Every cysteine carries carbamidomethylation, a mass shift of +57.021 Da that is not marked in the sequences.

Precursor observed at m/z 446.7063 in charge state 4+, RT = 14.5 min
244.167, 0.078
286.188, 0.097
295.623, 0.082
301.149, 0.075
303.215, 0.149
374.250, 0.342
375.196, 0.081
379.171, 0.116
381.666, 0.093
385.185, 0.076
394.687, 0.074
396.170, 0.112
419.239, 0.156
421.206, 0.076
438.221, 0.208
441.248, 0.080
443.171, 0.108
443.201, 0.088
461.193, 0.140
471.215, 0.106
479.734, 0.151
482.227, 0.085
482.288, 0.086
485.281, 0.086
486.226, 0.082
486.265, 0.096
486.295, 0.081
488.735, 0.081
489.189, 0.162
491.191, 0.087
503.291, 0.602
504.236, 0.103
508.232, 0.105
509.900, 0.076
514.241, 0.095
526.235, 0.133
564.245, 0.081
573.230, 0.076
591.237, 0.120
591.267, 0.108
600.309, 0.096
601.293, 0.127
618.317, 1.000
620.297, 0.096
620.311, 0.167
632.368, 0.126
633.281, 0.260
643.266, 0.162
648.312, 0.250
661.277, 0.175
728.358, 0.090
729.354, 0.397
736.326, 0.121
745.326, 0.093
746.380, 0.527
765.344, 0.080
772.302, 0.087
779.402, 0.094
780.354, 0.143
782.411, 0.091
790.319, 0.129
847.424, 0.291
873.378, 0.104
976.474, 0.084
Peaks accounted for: 618.317 -> y_5; 503.291 -> y_4; 746.380 -> y_6; 729.354 -> y_6-NH3; 374.250 -> y_3; 847.424 -> y_7; 648.312 -> y_11^2; 489.189 -> b_4; 479.734 -> y_8-H2O^2; 303.215 -> y_2; 461.193 -> a_4; 790.319 -> b_7-H2O; 601.293 -> y_5-NH3; 443.171 -> internal-M[Oxidation]GHT; 286.188 -> y_2-NH3; 486.265 -> y_4-NH3; 600.309 -> y_5-H2O; 728.358 -> y_6-H2O; 443.201 -> internal-GHTF; 485.281 -> y_4-H2O; 976.474 -> y_8; 295.623 -> b_5^2; 488.735 -> y_8^2; 301.149 -> y_5-NH3^2
What it could be:
* FM[Oxidation]GHTFAETQDEAKR, 0.98
Elemental formula: C76H114N22O26S
Theoretical neutral mass: 1782.7995 Da
Intensity explained: 55%
Bond coverage: 9 of 14
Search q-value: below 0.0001
Order not fixed by the main ion series: F1-H4, F6-A7, K14-R15

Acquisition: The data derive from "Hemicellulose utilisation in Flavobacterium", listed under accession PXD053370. Sample source (organism): Flavobacterium sp. F52. Conditions of this sample: strain: DSM2064 (UW101); material: whole cells; medium: minimal A medium with glucose. The digesting enzyme was trypsin. Spectra from Orbitrap Fusion.